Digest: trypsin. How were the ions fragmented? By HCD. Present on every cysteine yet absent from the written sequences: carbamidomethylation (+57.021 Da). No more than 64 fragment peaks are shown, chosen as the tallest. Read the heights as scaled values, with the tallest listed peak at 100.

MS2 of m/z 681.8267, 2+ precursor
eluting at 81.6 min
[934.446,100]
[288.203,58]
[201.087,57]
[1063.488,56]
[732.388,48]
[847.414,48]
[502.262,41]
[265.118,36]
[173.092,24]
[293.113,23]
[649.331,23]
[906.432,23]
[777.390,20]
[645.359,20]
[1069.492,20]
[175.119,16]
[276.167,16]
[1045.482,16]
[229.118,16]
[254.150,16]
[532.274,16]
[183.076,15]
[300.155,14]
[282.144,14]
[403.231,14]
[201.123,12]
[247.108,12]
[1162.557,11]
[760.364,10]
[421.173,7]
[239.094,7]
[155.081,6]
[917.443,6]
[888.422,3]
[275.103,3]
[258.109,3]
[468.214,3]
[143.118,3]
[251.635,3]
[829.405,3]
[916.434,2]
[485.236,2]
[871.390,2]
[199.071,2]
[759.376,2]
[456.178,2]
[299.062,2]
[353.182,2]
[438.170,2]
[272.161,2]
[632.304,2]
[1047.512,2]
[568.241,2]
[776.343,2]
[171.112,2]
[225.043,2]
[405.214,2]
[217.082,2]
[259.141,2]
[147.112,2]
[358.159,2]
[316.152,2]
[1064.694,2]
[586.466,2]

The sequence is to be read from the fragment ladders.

The neutral mass of the precursor (m/z 681.8267, 2+) is 1361.639 Da.

y series from the C-terminal end, starting value H2O + H+ (19.018):
y1 175.119: +156.101 = R
y2 288.203: +113.084 = L/I
y3 403.231: +115.028 = D
y4 532.274: +129.043 = E
y5 645.359: +113.085 = L/I
y6 732.388: +87.029 = S
y7 847.414: +115.026 = tentatively D
y8 934.446: +87.032 = S
y9 1063.488: +129.042 = E
y10 1162.557: +99.069 = V
Remainder from the last y ion to MH+: 200.09 = a gap (could be A + E, in either order)

b ladder (N-terminus first), start = proton (1.007):
b2 201.087: +200.080 = a gap (could be A + E, in either order)
b3 300.155: +99.068 = V

Reading, N- to C-terminus: [200.080 Da]VES[115.026 Da]SLEDLR (unresolved stretches are given as masses). L stands for leucine or isoleucine, which have the same mass.

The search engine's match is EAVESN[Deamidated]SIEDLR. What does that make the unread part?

The gap of 200.080 is EA, calculated 200.080.
The gap of 115.026 is N[Deamidated], calculated 115.027.
Whole peptide: calculated 1361.631 Da, measured 1361.639.

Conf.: fairly high, 90%
Assignments:
- y_1 +R, 175.119
- y_2 +L, 288.203
- y_3 +D, 403.231
- y_4 +E, 532.274
- y_5 +I, 645.359
- y_6 +S, 732.388
- y_7 +N[Deamidated], 847.414
- y_8 +S, 934.446
- y_9 +E, 1063.488
- y_10 +V, 1162.557
- b_2 +EA, 201.087
- b_3 +V, 300.155
- y_7-H2O, 829.405
- y_8-H2O, 916.434
- y_9-H2O, 1045.482
- b_2-H2O, 183.076
- b_3-H2O, 282.144
- a_2, 173.092
- a_3, 272.161
- int AV-CO, 143.118
- int AV, 171.112
- int ES-H2O, 199.071
- int SI, 201.123
- int ES, 217.082
- int VE, 229.118
- int VES, 316.152
- int IED, 358.159